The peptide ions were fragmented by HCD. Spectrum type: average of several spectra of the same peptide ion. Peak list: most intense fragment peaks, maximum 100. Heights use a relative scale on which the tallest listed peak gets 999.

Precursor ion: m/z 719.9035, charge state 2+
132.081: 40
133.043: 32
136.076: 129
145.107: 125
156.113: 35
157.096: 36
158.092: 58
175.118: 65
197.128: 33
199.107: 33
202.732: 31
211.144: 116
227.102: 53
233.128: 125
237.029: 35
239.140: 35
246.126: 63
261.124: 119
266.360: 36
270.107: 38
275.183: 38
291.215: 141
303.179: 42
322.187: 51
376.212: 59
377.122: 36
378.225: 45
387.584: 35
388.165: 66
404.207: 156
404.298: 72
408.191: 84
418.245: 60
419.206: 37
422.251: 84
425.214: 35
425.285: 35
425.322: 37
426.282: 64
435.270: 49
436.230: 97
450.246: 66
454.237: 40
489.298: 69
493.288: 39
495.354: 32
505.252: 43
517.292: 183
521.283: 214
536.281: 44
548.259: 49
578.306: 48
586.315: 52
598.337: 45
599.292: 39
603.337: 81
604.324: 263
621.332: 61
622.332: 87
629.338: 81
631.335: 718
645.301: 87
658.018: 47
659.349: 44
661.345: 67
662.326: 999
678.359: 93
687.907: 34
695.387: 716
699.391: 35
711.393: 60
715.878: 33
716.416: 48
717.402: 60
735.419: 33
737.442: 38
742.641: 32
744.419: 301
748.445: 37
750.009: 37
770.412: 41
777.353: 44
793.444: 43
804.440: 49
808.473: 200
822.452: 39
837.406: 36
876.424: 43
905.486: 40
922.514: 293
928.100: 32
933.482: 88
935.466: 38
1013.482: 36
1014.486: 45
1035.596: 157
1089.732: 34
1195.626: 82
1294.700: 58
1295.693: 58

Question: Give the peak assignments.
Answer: 175.12 [y1 +R] | 435.27 [y3 +FL] | 598.34 [y4 +Y] | 695.39 [y5 +P] | 808.47 [y6 +L] | 922.51 [y7 +N] | 1035.60 [y8 +L] | 1195.63 [y9 +C[Carbamidomethyl]] | 404.21 [b2 +[iTRAQ4plex]-VC[Carbamidomethyl]] | 517.29 [b3 +L] | 631.34 [b4 +N] | 744.42 [b5 +L] | 158.09 [y1-NH3] | 418.25 [y3-NH3] | 678.36 [y5-NH3] | 905.49 [y7-NH3] | 376.21 [a2] | 489.30 [a3] | 603.34 [a4] | 716.42 [a5] | 711.39 [precursor-NH3^2] | 388.17 [int(C[Carbamidomethyl]LN)] | 408.19 [int(PYF)] | 521.28 [int(LPYF)] | 133.04 [immonium C(cam)] | 136.08 [immonium Y] | 145.11 [whole tag]

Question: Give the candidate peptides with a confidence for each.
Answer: [iTRAQ4plex]-VC[Carbamidomethyl]LNLPYFLR
Confidence: confident

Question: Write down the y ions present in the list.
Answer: y1, y3, y4, y5, y6, y7, y8 and y9.

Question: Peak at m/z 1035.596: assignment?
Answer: Assignment for m/z 1035.596: y8, i.e. the last 8 residues (LNLPYFLR), charge 1+.

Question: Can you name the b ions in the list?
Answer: b2, b3, b4 and b5.